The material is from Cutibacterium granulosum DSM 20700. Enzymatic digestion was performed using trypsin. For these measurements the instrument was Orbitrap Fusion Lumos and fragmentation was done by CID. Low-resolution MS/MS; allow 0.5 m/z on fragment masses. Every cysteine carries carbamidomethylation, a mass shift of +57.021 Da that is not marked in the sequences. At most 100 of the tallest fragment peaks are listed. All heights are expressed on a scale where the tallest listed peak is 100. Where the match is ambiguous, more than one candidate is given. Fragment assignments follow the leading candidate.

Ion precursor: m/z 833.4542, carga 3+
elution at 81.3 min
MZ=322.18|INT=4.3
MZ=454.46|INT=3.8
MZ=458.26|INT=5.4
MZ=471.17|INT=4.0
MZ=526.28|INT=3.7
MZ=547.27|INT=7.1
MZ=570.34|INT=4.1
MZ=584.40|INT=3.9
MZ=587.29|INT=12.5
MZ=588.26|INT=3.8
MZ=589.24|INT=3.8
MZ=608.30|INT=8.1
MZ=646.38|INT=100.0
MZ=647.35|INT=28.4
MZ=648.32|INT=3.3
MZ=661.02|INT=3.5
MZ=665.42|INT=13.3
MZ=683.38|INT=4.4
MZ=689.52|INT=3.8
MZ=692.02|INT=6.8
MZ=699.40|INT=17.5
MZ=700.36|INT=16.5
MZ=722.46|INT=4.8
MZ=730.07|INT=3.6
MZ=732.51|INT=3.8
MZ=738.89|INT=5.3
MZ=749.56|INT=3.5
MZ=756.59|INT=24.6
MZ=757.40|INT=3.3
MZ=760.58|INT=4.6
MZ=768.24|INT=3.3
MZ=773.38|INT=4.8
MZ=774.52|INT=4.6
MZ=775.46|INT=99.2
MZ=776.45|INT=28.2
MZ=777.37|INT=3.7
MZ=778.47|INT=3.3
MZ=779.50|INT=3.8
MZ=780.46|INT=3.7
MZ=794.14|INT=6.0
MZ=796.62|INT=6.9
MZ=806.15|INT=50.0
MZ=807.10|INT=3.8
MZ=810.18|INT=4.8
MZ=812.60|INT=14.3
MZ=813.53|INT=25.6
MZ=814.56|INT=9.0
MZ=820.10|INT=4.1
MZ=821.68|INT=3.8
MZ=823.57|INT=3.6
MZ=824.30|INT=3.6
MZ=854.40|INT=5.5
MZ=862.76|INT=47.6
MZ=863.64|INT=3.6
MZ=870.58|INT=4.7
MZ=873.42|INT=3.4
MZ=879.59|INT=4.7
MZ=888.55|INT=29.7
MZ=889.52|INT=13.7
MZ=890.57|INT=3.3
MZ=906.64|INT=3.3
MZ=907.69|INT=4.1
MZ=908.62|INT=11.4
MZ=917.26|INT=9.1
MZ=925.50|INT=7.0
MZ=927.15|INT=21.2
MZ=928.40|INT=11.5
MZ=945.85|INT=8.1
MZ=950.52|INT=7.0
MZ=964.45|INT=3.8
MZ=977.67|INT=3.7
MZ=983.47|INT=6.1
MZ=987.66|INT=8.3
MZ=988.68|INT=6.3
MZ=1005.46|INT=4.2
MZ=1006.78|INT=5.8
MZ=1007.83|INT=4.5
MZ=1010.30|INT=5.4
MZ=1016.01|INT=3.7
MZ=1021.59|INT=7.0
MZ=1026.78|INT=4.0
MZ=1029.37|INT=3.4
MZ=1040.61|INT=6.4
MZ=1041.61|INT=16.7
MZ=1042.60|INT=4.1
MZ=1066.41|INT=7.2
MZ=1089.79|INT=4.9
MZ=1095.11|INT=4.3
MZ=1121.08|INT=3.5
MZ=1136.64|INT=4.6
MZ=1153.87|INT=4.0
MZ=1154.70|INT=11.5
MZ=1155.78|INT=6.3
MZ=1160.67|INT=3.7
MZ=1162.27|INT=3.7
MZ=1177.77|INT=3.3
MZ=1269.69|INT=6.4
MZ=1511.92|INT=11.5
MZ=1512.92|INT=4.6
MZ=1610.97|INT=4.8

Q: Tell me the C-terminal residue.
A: R (arginine).

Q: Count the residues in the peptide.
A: Its length is 22 residues.

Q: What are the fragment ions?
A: 322.18: y(2); 646.38: y(5); 775.46: y(6); 888.55: y(7); 987.66: y(8); 458.26: b(5); 587.29: b(6); 813.53: b(8); 1041.61: b(10); 1154.70: b(11); 1269.69: b(12); 692.02: b(13)++; 1511.92: b(14); 756.59: b(14)++; 1610.97: b(15); 806.15: b(15)++; 862.76: b(16)++; 927.15: b(17)++; 870.58: y(7)-H2O; 1136.64: b(11)-H2O; 588.26: b(6) M+1; 647.35: y(5) M+1; 776.45: y(6) M+1; 814.56: b(8) M+1; 889.52: y(7) M+1; 988.68: y(8) M+1; 1042.60: b(10) M+1; 1155.78: b(11) M+1; 1512.92: b(14) M+1

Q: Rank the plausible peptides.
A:
1. PSTTAELLDLLDLEVLEPNLFR - firm

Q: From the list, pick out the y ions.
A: y2, y5, y6, y7 and y8.

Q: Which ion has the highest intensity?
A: Peak m/z 646.38 -> y(5): the last 5 residues (PNLFR), charge 1+.

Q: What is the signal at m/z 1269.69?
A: You are looking at b(12) at m/z 1269.69, which corresponds to the first 12 residues (PSTTAELLDLLD), charge 1+.